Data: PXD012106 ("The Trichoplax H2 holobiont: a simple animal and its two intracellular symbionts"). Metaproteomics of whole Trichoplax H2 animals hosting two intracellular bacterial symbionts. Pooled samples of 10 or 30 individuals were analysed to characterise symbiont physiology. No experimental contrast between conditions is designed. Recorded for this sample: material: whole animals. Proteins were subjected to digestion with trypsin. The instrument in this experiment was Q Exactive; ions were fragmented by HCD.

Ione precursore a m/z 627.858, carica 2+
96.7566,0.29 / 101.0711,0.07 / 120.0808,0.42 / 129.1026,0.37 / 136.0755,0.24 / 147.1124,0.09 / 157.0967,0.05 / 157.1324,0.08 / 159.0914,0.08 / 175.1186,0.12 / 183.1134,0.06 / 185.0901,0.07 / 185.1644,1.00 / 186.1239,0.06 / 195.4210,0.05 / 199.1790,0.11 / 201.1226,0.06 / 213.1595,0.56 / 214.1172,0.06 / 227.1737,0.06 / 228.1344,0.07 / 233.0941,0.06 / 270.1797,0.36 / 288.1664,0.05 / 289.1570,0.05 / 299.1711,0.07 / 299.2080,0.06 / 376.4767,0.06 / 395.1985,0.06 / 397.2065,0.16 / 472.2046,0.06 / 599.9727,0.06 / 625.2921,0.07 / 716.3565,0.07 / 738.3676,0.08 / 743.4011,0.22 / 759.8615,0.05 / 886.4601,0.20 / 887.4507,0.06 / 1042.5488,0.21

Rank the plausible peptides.
LVGVGIGYVYSK 99%

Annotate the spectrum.
129.10 y1-H2O+
136.08 Y immonium
147.11 y1+
157.10 VG internal
185.16 a2+
213.16 b2+
214.12 GVG internal
228.13 GIG internal
270.18 b3+
397.21 y3+
716.36 y6+
886.46 y8+
1042.55 y10+

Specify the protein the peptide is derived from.
N-acetyltransferase domain-containing protein (TRIADDRAFT_61577, B3SBD6, Trichoplax adhaerens), residues 98 to 109; it is shared, with other genes numbering 3.

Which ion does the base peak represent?
Ion a2+ is the peak at m/z 185.1644: the first 2 residues (LV), charge 1+, minus CO.

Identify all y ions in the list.
y1, y3, y6, y8 and y10.